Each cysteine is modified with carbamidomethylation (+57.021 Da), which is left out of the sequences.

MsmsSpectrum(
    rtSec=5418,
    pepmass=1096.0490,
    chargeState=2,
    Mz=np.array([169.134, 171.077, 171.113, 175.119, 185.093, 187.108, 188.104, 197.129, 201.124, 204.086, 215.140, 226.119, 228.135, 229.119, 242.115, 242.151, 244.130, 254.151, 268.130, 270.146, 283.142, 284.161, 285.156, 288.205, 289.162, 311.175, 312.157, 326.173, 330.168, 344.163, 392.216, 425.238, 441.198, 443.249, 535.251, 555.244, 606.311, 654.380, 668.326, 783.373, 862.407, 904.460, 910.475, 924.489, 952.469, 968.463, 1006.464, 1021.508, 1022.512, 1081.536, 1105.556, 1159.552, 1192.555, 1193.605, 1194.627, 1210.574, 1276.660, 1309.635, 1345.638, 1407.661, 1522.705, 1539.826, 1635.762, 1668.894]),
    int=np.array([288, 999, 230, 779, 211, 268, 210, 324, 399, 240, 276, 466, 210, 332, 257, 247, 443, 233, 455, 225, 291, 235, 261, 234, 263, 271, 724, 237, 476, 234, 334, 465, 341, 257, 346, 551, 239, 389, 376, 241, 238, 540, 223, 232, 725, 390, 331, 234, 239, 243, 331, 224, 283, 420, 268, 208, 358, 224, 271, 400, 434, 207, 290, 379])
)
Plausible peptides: {"DITILLDGSASVGSHNFDTTK": 0.90}
Chemical formula: C94H151N25O35; Monoisotopic mass: 2190.0804 Da; Matched intensity: 27%; Backbone bonds with an ion: 9 of 20; Neutral mass: 2190.083 Da; Order taken from the database: D1-I2, G8-A10, S11-V12, G13-S14, H15-K21
Peaks accounted for:
y7: 862.407
y9: 1006.464
y11: 1192.555
y14: 1407.661
y15: 1522.705
y16: 1635.762
b2: 229.119
b3: 330.168
b4: 443.249
b3-H2O: 312.157
b4-H2O: 425.238
b9-H2O: 910.475
a2: 201.124
internal SVG-H2O: 226.119
internal SVG: 244.130

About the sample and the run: Species of origin: Homo sapiens. Conditions of this sample: material: decellularized lung tissue. Cleaved with trypsin. Tandem mass spectra were obtained on Orbitrap Fusion Lumos by means of HCD fragmentation.